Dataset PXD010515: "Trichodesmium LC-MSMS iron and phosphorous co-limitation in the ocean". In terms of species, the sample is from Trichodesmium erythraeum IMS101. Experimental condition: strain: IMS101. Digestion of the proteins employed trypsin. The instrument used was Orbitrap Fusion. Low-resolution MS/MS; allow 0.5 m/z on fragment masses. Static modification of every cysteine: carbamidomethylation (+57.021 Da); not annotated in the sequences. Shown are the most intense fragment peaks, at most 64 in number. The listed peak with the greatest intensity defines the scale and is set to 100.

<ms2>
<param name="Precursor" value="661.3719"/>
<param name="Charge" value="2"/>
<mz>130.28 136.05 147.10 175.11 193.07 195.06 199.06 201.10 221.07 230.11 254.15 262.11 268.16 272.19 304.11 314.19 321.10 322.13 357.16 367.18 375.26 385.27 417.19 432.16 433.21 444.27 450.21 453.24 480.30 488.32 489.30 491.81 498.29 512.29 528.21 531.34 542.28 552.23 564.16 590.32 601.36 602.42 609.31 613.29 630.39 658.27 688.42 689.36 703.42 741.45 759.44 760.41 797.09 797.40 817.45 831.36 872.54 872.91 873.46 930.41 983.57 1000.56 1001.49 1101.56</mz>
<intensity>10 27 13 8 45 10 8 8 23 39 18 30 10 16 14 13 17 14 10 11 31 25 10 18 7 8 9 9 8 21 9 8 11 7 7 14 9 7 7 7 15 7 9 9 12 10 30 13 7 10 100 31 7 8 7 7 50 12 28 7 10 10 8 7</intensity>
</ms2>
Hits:
#1 GYTQIASLLLDK | secure, 99%
PTMs: none | Formula: C60H100N14O19 | Precursor error: +0.2 ppm | Protein match: Ankyrin (Tery_1000, Q117E6) | Protein positions: 50-61 | Species: Trichodesmium erythraeum
Peak identities: 136.05 immonium Y; 147.10 y1; 193.07 a2; 221.07 b2; 262.11 y2; 304.11 b3-H2O; 322.13 b3; 357.16 y3-H2O; 375.26 y3; 432.16 b4-H2O; 450.21 b4; 488.32 y4; 489.30 y4 iso1; 601.36 y5; 602.42 y5 iso1; 688.42 y6; 689.36 y6 iso1; 703.42 b7-H2O; 741.45 y7-H2O; 759.44 y7; 760.41 y7 iso1; 817.45 b8-NH3; 872.54 y8; 930.41 b9-NH3; 983.57 y9-NH3; 1000.56 y9; 1001.49 y9 iso1; 1101.56 y10